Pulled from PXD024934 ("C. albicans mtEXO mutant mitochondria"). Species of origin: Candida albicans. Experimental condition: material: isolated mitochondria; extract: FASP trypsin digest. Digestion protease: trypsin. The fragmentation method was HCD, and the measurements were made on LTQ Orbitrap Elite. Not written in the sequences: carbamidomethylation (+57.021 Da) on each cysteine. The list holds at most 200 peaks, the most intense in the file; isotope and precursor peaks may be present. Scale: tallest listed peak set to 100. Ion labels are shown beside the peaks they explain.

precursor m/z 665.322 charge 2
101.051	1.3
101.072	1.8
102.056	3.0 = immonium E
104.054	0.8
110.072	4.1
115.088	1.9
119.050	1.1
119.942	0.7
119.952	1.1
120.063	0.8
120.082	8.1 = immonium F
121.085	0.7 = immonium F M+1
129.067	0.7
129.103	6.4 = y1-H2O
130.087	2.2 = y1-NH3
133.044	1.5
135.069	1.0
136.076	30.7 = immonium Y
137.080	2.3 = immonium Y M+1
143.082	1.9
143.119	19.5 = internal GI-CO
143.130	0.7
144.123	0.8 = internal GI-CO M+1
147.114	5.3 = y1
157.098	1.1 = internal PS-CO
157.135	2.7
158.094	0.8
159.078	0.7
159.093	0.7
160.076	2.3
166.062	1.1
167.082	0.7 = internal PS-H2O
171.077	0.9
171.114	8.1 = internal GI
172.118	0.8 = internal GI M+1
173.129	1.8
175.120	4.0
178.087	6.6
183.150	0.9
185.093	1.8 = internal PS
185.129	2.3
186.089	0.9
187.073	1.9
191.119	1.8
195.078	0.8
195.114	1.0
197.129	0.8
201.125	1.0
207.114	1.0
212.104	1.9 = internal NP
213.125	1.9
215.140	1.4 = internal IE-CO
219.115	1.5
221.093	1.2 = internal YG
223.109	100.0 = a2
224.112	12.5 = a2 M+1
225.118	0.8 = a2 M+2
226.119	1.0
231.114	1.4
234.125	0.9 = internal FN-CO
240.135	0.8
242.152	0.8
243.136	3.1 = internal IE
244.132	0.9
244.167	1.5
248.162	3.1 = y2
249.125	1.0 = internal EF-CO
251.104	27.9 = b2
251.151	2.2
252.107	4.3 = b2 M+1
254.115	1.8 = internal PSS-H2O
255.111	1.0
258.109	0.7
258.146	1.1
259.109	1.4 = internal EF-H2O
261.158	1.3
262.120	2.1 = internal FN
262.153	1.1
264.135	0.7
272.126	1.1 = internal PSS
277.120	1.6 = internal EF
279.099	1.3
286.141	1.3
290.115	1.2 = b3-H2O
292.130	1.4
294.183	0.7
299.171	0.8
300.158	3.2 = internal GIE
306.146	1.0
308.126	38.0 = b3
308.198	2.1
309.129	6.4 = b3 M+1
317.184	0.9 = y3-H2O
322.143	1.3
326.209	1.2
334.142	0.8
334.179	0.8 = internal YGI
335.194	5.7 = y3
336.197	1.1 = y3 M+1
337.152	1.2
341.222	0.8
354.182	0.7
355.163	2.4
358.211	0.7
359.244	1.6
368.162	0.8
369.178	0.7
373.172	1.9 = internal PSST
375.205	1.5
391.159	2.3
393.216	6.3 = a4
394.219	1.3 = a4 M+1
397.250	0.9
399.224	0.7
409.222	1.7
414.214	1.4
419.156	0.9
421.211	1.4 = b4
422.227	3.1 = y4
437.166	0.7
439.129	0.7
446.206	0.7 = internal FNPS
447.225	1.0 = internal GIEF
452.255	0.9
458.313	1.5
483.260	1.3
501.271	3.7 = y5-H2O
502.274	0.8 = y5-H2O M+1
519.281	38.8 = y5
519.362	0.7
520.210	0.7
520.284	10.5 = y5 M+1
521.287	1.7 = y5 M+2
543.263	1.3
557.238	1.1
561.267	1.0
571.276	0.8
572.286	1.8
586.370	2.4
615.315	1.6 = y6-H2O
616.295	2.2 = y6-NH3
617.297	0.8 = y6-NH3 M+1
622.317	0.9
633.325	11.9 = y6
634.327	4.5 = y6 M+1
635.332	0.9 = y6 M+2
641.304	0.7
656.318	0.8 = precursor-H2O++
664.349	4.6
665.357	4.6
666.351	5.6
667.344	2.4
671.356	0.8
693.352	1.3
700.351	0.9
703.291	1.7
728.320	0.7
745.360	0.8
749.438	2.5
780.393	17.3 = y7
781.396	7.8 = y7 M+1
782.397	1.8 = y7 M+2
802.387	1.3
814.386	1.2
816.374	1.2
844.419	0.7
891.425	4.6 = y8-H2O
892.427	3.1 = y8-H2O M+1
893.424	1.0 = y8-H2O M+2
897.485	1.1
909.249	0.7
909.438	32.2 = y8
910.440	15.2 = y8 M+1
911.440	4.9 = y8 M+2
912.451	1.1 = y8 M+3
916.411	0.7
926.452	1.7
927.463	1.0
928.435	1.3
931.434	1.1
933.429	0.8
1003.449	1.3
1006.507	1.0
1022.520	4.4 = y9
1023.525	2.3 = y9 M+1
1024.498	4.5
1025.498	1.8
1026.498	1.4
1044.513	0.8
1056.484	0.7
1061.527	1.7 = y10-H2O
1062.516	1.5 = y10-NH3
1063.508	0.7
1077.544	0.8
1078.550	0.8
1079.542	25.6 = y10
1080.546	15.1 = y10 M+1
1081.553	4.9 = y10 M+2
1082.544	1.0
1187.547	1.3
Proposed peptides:
* SYGIEFNPSSTK: 99%
PTMs: none; Chemical formula: C59H88N14O21; Intensity explained: 76%; Bonds covered: 10 of 11; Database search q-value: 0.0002; Protein's organism: Candida albicans; Residues the ladder does not order: S1-Y2